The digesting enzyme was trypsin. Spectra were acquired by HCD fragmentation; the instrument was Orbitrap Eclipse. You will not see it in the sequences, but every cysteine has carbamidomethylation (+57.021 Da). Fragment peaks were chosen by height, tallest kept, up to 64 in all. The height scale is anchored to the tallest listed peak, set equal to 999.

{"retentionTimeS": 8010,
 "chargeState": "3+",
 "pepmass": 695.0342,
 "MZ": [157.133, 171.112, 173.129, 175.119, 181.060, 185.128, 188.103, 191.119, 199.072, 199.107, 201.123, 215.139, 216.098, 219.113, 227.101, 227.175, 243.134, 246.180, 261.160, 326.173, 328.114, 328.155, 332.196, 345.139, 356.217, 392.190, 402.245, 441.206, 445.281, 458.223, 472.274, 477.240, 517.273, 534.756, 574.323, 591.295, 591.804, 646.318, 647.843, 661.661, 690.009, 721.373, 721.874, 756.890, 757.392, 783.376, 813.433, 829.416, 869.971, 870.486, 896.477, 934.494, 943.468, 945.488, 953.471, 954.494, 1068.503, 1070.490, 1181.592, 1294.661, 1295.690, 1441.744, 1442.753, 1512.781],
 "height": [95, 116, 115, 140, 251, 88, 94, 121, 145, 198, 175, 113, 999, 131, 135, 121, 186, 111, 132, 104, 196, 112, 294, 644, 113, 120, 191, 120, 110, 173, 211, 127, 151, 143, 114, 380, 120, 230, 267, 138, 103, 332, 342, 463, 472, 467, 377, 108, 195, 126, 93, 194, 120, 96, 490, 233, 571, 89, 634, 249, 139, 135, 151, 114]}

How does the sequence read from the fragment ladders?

Precursor m/z 695.0342 at 3+ works out to 2082.081 Da neutral mass.

y ions: C-terminus first, starting mass water plus a proton (19.018):
y1 175.119: +156.101 = R
y3 402.245: +227.126 = a gap consistent with A + R, or L/I + N, or Q + V
y4 517.273: +115.028 = D
y5 646.318: +129.045 = E
y6 783.376: +137.058 = H
y8 953.471: +170.095 = a gap consistent with A + V, or G + L/I
y9 1068.503: +115.032 = D
y10 1181.592: +113.089 = L/I
y11 1294.661: +113.069 = L/I
y12 1441.744: +147.083 = F
y13 1512.781: +71.037 = A
Intact peptide (MH+) less the final y ion: 570.31 = a gap, left open

b series, N-terminal residue first, counted from a proton (1.007):
b2 216.098: +215.091 = a gap consistent with N + T, or Q + S
b3 345.139: +129.041 = E
b4 458.223: +113.084 = L/I

Given the precursor mass, the b ion at 458.223 and the y ion at 1512.781 break bonds that are 113.09 apart: L/I

So far the sequence reads {215.091}ELLAFLLD{170.095}HED{227.126}R, with masses in place of the unread parts. I and L are not distinguished.

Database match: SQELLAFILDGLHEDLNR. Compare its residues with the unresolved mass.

SQ accounts for the 215.091 gap (calc. 215.091).
GL accounts for the 170.095 gap (calc. 170.106).
LN accounts for the 227.126 gap (calc. 227.127).
Total: 2082.075 Da calculated, 2082.081 Da from the precursor.

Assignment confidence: 95%
Assigned peaks:
int(LA-CO)	157.133
int(GL)	171.112
y1+	175.119
int(LA)	185.128
a2+	188.103
int(AF-CO)	191.119
b2-NH3+	199.072
int(EL-CO)	215.139
b2+	216.098
int(AF)	219.113
int(LL)	227.175
int(EL)	243.134
int(FI)	261.160
b3-NH3+	328.114
int(LAF)	332.196
b3+	345.139
int(ELL)	356.217
y6++	392.190
y3+	402.245
int(LLAF)	445.281
b4+	458.223
y8++	477.240
y4+	517.273
y9++	534.756
y10++	591.295
y5+	646.318
y11++	647.843
y12++	721.373
y12++ isotope	721.874
y13++	756.890
y13++ isotope	757.392
y6+	783.376
y14++	813.433
y15++	869.971
y16++	934.494
y8+	953.471
y9+	1068.503
y10+	1181.592
y11+	1294.661
y12+	1441.744
y12+ isotope	1442.753
y13+	1512.781